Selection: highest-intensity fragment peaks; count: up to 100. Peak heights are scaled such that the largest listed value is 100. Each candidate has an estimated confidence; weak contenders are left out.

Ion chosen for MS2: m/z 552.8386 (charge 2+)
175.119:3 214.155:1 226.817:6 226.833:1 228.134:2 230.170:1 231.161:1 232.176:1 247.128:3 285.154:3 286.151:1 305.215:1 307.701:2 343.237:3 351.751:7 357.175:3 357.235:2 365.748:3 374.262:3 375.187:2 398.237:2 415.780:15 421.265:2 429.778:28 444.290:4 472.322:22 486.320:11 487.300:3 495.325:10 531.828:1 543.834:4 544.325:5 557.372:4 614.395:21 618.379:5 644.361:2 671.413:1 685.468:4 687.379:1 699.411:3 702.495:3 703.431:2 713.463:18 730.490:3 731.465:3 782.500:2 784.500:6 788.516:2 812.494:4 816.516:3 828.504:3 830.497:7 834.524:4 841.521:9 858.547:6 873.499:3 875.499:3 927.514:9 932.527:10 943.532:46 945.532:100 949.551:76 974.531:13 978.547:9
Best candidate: [+304.2071]-RLGVQLD [0.80]; else other [0.20]
Marked peaks:
* 247.128 = y2
* 285.154 = internal-GVQ
* 305.215 = tag ion
* 357.175 = y3-H2O
* 357.235 = b4-NH3++
* 365.748 = b4++
* 375.187 = y3
* 398.237 = internal-LGVQ
* 421.265 = b5-NH3++
* 429.778 = b5++
* 486.320 = b6++
* 543.834 = precursor-H2O++
* 544.325 = precursor-NH3++
* 557.372 = b2-NH3
* 614.395 = b3-NH3
* 644.361 = y6
* 702.495 = a4
* 713.463 = b4-NH3
* 730.490 = b4
* 841.521 = b5-NH3
* 858.547 = b5

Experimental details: Enzyme: trypsin. These spectra were measured on Orbitrap Fusion Lumos.